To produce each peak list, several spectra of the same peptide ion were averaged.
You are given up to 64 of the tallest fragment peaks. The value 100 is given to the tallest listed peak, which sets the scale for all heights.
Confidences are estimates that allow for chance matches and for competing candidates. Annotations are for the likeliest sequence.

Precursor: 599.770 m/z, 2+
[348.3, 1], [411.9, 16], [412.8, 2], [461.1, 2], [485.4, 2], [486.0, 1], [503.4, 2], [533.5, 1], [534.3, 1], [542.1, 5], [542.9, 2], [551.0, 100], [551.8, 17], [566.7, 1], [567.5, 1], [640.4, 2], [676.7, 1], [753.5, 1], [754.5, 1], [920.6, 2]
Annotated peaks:
m/z 640.4: y5
m/z 411.9: y7-H3PO4(2+)
m/z 348.3: b3-H3PO4
m/z 551.0: precursor-H3PO4(2+)
Rank 1: MFS[Phospho]LHNLEK (99%)
Matched intensity: 74%; Residues whose order the peaks leave open: M1-L4, H5-K9

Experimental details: The sample analysed here came from Plasmodium falciparum. Method used for fragmentation: CID. Fragment masses are of low resolution, good to about 0.5 m/z.